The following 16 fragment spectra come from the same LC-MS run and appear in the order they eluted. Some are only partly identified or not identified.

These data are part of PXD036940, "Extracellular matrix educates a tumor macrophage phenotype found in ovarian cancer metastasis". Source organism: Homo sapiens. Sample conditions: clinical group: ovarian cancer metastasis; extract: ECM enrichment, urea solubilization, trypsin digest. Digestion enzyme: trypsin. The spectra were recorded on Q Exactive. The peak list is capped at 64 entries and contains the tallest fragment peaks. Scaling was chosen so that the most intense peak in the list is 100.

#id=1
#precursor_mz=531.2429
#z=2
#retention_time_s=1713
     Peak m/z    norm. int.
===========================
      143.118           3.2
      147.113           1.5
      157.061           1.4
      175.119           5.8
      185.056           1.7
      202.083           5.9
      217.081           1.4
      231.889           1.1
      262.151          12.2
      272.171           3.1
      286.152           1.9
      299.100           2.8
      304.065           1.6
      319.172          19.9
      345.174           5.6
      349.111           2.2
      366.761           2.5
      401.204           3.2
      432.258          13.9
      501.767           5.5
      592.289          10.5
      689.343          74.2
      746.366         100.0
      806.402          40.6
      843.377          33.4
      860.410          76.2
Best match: SNNGPC[Carbamidomethyl]LGSR, 0.99
Monoisotopic mass: 1060.4720 Da | Precursor error: -0.7 ppm | Cleavages seen: 8 of 9 | Order not shown by the fragments: S1-N2
Peak labels:
175.119 → y(1)
185.056 → b(2)-NH3
202.083 → b(2)
262.151 → y(2)
299.100 → b(3)-NH3
319.172 → y(3)
345.174 → y(6)²⁺
432.258 → y(4)
592.289 → y(5)
689.343 → y(6)
746.366 → y(7)
843.377 → y(8)-NH3
860.410 → y(8)

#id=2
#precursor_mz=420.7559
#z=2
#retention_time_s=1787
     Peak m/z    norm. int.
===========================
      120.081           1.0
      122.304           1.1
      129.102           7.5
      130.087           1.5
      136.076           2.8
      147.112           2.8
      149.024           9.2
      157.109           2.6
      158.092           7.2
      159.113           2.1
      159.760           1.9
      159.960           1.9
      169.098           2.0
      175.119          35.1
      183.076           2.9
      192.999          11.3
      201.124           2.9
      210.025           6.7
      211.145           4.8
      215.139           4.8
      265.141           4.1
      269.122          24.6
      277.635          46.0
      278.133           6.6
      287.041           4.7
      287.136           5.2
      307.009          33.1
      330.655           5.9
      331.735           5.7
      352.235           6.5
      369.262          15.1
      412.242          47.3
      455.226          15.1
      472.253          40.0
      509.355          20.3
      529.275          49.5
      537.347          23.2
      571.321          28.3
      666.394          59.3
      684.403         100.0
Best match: RLVPAER, 0.99
Monoisotopic mass: 839.4977 Da | Precursor error: -0.6 ppm | Cleavages seen: 5 of 6 | Order not shown by the fragments: P4-A5
Peak labels:
157.109 → y(1)-H2O
158.092 → y(1)-NH3
169.098 → int. PA
175.119 → y(1)
287.136 → y(2)-NH3
352.235 → b(3)-NH3
369.262 → b(3)
412.242 → parent-NH3²⁺
455.226 → y(4)-NH3
472.253 → y(4)
509.355 → a(5)
537.347 → b(5)
571.321 → y(5)
666.394 → b(6)
684.403 → y(6)

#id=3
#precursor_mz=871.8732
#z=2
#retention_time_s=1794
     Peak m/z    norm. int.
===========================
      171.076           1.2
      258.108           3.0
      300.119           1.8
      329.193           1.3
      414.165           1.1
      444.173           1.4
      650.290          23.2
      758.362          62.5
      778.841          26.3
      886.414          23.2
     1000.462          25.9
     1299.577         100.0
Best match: GEP[Oxidation]GSP[Oxidation]GENGAP[Oxidation]GQMGPR, 0.35; alternatively something unlisted, 0.65
Peak labels:
171.076 → int. P[Oxidation]G
258.108 → int. P[Oxidation]GS
300.119 → b(3)
329.193 → y(3)
414.165 → int. P[Oxidation]GEN
444.173 → b(5)
650.290 → y(13)²⁺
758.362 → y(7)
778.841 → y(16)²⁺
886.414 → y(9)
1000.462 → y(10)
1299.577 → y(13)

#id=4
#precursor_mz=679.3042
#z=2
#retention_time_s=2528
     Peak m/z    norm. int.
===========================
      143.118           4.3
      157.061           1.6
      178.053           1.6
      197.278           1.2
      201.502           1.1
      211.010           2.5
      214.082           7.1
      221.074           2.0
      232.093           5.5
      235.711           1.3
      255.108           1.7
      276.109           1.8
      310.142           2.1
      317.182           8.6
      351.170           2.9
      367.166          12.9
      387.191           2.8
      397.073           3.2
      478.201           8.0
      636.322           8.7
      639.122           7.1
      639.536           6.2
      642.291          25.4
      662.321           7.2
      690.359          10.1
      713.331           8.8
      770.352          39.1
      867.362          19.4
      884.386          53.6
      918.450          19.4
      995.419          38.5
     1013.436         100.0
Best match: SSGIENGAFQGM[Dioxidation]K, 0.90
Monoisotopic mass: 1356.5980 Da | Precursor error: -3.0 ppm | Cleavages seen: 8 of 12 | Order not shown by the fragments: S1-G3, F9-Q10, M12-K13
Peak labels:
157.061 → b(2)-H2O
214.082 → b(3)-H2O
232.093 → b(3)
310.142 → y(2)
367.166 → y(3)
387.191 → int. SGIE
478.201 → y(4)-NH3
642.291 → y(5)
713.331 → y(6)
770.352 → y(7)
867.362 → y(8)-NH3
884.386 → y(8)
995.419 → y(9)-H2O
1013.436 → y(9)

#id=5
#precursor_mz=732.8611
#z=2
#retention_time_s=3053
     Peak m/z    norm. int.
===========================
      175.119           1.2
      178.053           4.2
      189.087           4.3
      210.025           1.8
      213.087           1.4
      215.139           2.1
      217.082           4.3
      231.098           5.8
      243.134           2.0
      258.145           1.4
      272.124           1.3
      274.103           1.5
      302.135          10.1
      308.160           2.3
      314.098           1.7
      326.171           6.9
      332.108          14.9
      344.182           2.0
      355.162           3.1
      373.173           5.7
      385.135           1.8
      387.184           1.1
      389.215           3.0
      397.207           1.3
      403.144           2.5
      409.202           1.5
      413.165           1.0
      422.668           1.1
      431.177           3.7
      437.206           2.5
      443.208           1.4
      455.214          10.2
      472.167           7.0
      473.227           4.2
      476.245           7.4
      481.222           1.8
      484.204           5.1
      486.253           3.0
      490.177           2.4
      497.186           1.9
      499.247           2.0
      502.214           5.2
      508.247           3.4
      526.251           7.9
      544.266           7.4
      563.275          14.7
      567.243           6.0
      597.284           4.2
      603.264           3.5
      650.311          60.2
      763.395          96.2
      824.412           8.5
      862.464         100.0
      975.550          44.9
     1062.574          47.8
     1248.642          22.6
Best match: SEN[Deamidated]ASLVLSSSNQK, 0.99
Monoisotopic mass: 1463.7104 Da | Precursor error: -1.9 ppm | Cleavages seen: 10 of 13 | Order not shown by the fragments: S1-E2, N12-K14
Peak labels:
189.087 → a(2)
217.082 → b(2)
258.145 → y(2)-NH3
274.103 → int. N[Deamidated]AS
314.098 → b(3)-H2O
332.108 → b(3)
385.135 → b(4)-H2O
389.215 → y(3)
403.144 → b(4)
472.167 → b(5)-H2O
476.245 → y(4)
490.177 → b(5)
563.275 → y(5)
603.264 → b(6)
650.311 → y(6)
763.395 → y(7)
862.464 → y(8)
975.550 → y(9)
1062.574 → y(10)
1248.642 → y(12)

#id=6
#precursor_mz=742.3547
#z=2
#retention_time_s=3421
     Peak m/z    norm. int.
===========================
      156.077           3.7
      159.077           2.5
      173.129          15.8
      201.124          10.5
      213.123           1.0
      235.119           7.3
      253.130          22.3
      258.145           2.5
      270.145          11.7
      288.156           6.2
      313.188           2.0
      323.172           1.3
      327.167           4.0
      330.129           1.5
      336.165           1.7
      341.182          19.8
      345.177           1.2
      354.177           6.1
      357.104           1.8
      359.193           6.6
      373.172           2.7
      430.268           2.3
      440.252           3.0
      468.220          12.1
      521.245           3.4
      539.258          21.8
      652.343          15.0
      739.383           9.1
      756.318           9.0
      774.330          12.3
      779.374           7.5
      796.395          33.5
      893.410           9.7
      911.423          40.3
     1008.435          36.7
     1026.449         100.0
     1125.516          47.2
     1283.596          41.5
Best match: unassigned

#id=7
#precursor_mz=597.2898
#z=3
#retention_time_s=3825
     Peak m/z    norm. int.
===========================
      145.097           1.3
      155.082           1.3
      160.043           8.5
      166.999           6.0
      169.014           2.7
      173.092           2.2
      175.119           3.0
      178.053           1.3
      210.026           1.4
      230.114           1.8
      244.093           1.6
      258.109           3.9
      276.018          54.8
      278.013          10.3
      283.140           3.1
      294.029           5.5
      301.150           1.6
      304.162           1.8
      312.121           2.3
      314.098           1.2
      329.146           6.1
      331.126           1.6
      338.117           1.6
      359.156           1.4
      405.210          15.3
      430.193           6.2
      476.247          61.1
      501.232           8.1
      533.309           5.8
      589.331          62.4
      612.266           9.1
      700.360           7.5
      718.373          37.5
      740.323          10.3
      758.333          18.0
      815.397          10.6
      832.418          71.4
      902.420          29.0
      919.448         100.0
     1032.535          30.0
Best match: ATQQ[Deamidated]AEQLSNELATER, 0.98
Monoisotopic mass: 1788.8490 Da | Precursor error: -0.8 ppm | Cleavages seen: 13 of 15 | Order not shown by the fragments: A1-T2, E6-Q7
Peak labels:
145.097 → a(2)
155.082 → b(2)-H2O
173.092 → b(2)
175.119 → y(1)
230.114 → y(4)-NH3²⁺
244.093 → int. NE
258.109 → int. QQ[Deamidated]
283.140 → b(3)-H2O
301.150 → b(3)
304.162 → y(2)
329.146 → int. QQ[Deamidated]A
331.126 → int. SNE
359.156 → int. TQQ[Deamidated]
405.210 → y(3)
430.193 → b(4)
476.247 → y(4)
501.232 → b(5)
589.331 → y(5)
612.266 → b(6)-H2O
700.360 → y(6)-H2O
718.373 → y(6)
740.323 → b(7)-H2O
758.333 → b(7)
815.397 → y(7)-NH3
832.418 → y(7)
902.420 → y(8)-NH3
919.448 → y(8)
1032.535 → y(9)

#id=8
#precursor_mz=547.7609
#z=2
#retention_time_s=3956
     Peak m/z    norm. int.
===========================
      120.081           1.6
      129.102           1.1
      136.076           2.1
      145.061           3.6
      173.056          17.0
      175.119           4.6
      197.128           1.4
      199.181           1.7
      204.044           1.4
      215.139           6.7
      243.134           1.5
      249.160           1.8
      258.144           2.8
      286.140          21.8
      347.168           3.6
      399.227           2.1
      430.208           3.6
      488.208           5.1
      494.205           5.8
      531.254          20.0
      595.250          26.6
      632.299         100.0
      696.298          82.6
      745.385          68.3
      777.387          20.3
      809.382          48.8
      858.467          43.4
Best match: [Carbamyl]-ELLTTM[Oxidation]GDR, 0.90
Monoisotopic mass: 1093.5074 Da | Precursor error: -0.1 ppm | Cleavages seen: 7 of 8 | Order not shown by the fragments: G7-D8
Peak labels:
145.061 → a(1)
173.056 → b(1)
175.119 → y(1)
197.128 → int. LT-H2O
215.139 → int. LT
258.144 → a(2)
286.140 → b(2)
347.168 → y(3)
399.227 → b(3)
430.208 → y(4)-CH4SO
494.205 → y(4)
531.254 → y(5)-CH4SO
595.250 → y(5)
632.299 → y(6)-CH4SO
696.298 → y(6)
745.385 → y(7)-CH4SO
809.382 → y(7)
858.467 → y(8)-CH4SO

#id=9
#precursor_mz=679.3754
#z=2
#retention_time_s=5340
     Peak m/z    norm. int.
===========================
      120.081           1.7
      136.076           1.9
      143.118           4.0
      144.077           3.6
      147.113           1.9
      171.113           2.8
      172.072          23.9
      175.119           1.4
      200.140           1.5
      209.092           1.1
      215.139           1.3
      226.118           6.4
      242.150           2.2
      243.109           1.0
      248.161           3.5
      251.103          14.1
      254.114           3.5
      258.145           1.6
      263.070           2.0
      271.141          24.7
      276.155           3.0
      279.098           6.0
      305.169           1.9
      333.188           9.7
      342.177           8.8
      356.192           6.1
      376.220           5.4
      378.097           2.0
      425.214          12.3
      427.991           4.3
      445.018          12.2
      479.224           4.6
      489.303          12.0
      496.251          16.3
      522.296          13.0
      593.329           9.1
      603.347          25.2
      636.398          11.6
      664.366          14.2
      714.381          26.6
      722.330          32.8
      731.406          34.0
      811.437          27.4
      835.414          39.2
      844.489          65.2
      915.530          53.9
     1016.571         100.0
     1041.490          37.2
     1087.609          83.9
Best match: [Carbamyl]-QVATALQNLQTK, 0.90
Monoisotopic mass: 1356.7361 Da | Precursor error: +0.1 ppm | Cleavages seen: 11 of 11 | Order not shown by the fragments: none
Peak labels:
143.118 → int. VA-CO
144.077 → a(1)
147.113 → y(1)
171.113 → int. VA
172.072 → b(1)
242.150 → int. LQ
243.109 → int. QN
248.161 → y(2)
254.114 → b(2)-NH3
271.141 → b(2)
342.177 → b(3)
356.192 → int. LQN
376.220 → y(3)
425.214 → b(4)-H2O
489.303 → y(4)
496.251 → b(5)-H2O
603.347 → y(5)
714.381 → y(6)-NH3
731.406 → y(6)
844.489 → y(7)
915.530 → y(8)
1016.571 → y(9)
1087.609 → y(10)

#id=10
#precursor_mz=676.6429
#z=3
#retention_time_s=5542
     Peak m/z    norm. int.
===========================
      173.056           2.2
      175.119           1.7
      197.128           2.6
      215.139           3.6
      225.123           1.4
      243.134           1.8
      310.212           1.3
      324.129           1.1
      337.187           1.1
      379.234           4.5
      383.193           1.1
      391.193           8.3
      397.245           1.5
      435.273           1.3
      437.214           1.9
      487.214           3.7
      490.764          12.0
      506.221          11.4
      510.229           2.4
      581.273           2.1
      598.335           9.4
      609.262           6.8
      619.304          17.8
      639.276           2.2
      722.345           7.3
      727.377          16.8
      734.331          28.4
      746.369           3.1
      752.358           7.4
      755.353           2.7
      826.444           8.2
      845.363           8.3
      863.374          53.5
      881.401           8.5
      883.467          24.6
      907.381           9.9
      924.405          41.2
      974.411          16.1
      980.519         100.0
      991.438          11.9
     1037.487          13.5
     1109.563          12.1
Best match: [Carbamyl]-ELEGHISDLQEDLDSER, 0.45; alternatively something unlisted, 0.55
Peak labels:
173.056 → b(1)
175.119 → y(1)
215.139 → int. LE-CO
225.123 → int. LE-H2O
243.134 → int. LE
324.129 → int. EGH
391.193 → y(3)
437.214 → int. LEGH
487.214 → y(8)-H2O²⁺
506.221 → y(4)
609.262 → b(5)
619.304 → y(5)
722.345 → b(6)
734.331 → y(6)
845.363 → y(7)-H2O
863.374 → y(7)
924.405 → b(8)
974.411 → y(8)-NH3
991.438 → y(8)
1037.487 → b(9)

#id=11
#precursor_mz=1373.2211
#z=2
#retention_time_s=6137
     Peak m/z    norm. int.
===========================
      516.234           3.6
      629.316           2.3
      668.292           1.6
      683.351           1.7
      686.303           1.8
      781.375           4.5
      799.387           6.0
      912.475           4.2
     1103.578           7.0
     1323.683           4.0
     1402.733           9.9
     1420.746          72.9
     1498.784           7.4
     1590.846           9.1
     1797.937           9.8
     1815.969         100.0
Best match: IADTN[Deamidated]ITSIPQGLPPSLTELHLDGNK, 0.90
Monoisotopic mass: 2744.4232 Da | Precursor error: +1.6 ppm | Cleavages seen: 7 of 25 | Order not shown by the fragments: I1-N5, T7-I9, P10-Q11, G12-L13, P15-L20, H21-K26
Peak labels:
516.234 → b(5)
629.316 → b(6)
683.351 → y(6)
799.387 → b(8)-H2O
912.475 → b(9)-H2O
1323.683 → y(12)
1402.733 → y(13)-H2O
1420.746 → y(13)
1590.846 → y(15)
1797.937 → y(17)-H2O
1815.969 → y(17)

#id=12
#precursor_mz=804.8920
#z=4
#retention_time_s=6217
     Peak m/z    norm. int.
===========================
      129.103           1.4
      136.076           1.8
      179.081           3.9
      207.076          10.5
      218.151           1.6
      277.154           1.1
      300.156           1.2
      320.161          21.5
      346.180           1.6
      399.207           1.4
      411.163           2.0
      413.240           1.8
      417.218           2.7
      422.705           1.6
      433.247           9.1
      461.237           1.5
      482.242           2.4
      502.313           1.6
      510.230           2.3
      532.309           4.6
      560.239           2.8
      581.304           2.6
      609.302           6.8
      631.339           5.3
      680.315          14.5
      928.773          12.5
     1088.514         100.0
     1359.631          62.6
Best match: [Carbamyl]-YLIVVTDGHPLEGYKEPC[Carbamidomethyl]GGLEDAVNEAK, 0.40; alternatively something unlisted, 0.60
Peak labels:
129.103 → y(1)-H2O
136.076 → immonium Y
179.081 → a(1)
207.076 → b(1)
218.151 → y(2)
300.156 → int. LEG
320.161 → b(2)
411.163 → int. TDGH
433.247 → b(3)
461.237 → y(4)
532.309 → b(4)
631.339 → y(6)
680.315 → y(13)²⁺
928.773 → y(26)³⁺
1088.514 → y(20)²⁺
1359.631 → y(13)

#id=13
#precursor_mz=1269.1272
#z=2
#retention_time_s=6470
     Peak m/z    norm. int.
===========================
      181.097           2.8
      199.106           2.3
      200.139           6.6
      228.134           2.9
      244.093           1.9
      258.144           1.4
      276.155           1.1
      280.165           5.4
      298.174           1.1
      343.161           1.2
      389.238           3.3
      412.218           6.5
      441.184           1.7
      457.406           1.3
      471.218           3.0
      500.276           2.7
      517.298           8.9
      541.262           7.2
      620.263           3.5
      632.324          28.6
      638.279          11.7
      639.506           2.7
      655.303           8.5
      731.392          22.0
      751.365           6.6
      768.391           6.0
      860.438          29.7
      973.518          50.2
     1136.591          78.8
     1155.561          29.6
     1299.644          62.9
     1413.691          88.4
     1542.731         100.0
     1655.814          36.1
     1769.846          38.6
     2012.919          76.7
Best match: NIPTVNENLENYYLEVN[Deamidated]QLEK, 0.95
Monoisotopic mass: 2536.2333 Da | Precursor error: +2.6 ppm | Cleavages seen: 14 of 20 | Order not shown by the fragments: N1-I2, P3-E7, E20-K21
Peak labels:
181.097 → int. PT-H2O
199.106 → int. PT
200.139 → a(2)
228.134 → b(2)
244.093 → int. NE
258.144 → y(2)-H2O
276.155 → y(2)
280.165 → int. PTV-H2O
298.174 → int. PTV
343.161 → int. VNE
389.238 → y(3)
412.218 → int. PTVN
471.218 → int. NENL
500.276 → y(4)-NH3
517.298 → y(4)
541.262 → int. PTVNE
632.324 → y(5)
655.303 → int. PTVNEN
731.392 → y(6)
751.365 → b(7)-NH3
768.391 → b(7)
860.438 → y(7)
973.518 → y(8)
1136.591 → y(9)
1155.561 → y(19)²⁺
1299.644 → y(10)
1413.691 → y(11)
1542.731 → y(12)
1655.814 → y(13)
1769.846 → y(14)

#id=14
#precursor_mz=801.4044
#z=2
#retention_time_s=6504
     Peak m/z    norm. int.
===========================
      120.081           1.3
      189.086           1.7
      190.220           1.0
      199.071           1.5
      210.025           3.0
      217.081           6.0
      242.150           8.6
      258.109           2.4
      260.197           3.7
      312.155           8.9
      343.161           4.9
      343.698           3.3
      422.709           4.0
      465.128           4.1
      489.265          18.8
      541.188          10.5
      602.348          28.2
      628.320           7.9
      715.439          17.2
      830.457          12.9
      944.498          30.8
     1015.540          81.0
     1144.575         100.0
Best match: DTLQEANDILNN[Deamidated]LK, 0.55; alternatively DTLQEANDILN[Deamidated]NLK, 0.40
The doubt is over which residue is modified.
Peak labels for the first candidate:
189.086 → a(2)
199.071 → b(2)-H2O
217.081 → b(2)
242.150 → int. LQ
258.109 → int. QE
260.197 → y(2)
312.155 → b(3)-H2O
343.161 → int. NDI
489.265 → y(4)
602.348 → y(5)
628.320 → y(11)-NH3²⁺
715.439 → y(6)
830.457 → y(7)
944.498 → y(8)
1015.540 → y(9)
1144.575 → y(10)

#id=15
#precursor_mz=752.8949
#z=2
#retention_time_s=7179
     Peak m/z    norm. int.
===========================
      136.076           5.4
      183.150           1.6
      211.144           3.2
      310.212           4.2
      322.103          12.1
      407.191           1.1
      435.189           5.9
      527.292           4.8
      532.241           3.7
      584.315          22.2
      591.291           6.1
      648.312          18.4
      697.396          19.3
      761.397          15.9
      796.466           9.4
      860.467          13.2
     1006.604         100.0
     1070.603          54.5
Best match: [Carbamyl]-DYLPLVLGPTAM[Oxidation]R, 0.55; alternatively [Carbamyl]-DYLPLVLGP[Oxidation]TAMR, 0.30; alternatively something unlisted, 0.15
The doubt is over which residue is modified.
Peak labels for the first candidate:
136.076 → immonium Y
183.150 → int. LP-CO
211.144 → int. LP
310.212 → int. PLV
322.103 → b(2)
407.191 → a(3)
435.189 → b(3)
527.292 → y(10)-NH3²⁺
532.241 → b(4)
584.315 → y(6)-CH4SO
591.291 → y(5)
648.312 → y(6)
697.396 → y(7)-CH4SO
761.397 → y(7)
796.466 → y(8)-CH4SO
860.467 → y(8)
1006.604 → y(10)-CH4SO
1070.603 → y(10)

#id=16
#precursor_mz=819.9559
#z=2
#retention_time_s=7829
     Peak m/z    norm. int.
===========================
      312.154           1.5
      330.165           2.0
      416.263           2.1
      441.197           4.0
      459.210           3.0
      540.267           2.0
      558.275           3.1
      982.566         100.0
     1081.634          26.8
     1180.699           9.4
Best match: N[Deamidated]LTEVVPQLLDQLR, 0.85; alternatively something unlisted, 0.15
Monoisotopic mass: 1637.8988 Da | Precursor error: -1.0 ppm | Cleavages seen: 5 of 13 | Order not shown by the fragments: N1-T3, P7-D11, Q12-R14
Peak labels:
312.154 → b(3)-H2O
330.165 → b(3)
416.263 → y(3)
441.197 → b(4)-H2O
459.210 → b(4)
540.267 → b(5)-H2O
558.275 → b(5)
982.566 → y(8)
1081.634 → y(9)
1180.699 → y(10)